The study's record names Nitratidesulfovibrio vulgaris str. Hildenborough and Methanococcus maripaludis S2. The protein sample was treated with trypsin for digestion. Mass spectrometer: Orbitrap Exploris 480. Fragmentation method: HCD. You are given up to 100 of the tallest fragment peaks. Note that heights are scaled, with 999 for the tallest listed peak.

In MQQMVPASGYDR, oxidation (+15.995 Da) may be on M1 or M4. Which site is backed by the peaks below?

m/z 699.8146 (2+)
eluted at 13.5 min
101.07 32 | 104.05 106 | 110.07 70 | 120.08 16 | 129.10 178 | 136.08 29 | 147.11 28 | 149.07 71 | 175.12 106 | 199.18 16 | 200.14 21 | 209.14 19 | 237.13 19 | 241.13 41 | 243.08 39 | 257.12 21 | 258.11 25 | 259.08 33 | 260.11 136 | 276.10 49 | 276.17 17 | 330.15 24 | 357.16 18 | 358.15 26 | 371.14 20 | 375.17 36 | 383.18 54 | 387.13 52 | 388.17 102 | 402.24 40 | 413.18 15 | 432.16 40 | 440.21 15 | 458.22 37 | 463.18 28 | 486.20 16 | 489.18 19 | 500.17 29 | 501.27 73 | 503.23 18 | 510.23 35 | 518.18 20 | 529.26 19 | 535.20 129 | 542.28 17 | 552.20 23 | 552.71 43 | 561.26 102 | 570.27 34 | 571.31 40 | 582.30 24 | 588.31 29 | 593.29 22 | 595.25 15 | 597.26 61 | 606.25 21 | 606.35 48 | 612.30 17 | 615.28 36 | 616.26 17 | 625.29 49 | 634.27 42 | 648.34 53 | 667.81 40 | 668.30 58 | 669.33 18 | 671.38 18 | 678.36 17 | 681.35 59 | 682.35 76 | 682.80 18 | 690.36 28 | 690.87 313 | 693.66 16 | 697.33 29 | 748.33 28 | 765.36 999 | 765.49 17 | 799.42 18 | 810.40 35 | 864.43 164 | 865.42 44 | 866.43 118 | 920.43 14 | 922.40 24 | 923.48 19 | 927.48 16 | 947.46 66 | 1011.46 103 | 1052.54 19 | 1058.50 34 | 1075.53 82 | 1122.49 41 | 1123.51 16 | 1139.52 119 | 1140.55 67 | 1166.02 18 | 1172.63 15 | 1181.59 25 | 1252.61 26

Evidence: b2 at 260.11, y9 at 1011.46 and y10 at 1139.52. Fits M4. Does not fit M1. With the modification at M4, the peptide reads MQQM(ox)VPASGYDR.

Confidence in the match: 99%
Peaks accounted for: 101.07 [Q immonium], 104.05 [M immonium], 136.08 [Y immonium], 175.12 [y1], 243.08 [b2-17], 257.12 [int. QQ], 260.11 [b2], 276.10 [int. QM(ox)], 371.14 [b3-17], 375.17 [int. QM(ox)V], 383.18 [y7^2], 388.17 [b3], 503.23 [int. QQM(ox)V], 510.23 [y4], 518.18 [b4-17], 535.20 [b4], 561.26 [y10-18^2], 570.27 [y10^2], 597.26 [y5], 616.26 [b5-18], 625.29 [y11-18^2], 634.27 [b5], 667.81 [prec-64^2], 668.30 [y6], 748.33 [y7-17], 765.36 [y7], 864.43 [y8], 947.46 [y9-64], 1011.46 [y9], 1075.53 [y10-64], 1122.49 [y10-17], 1139.52 [y10]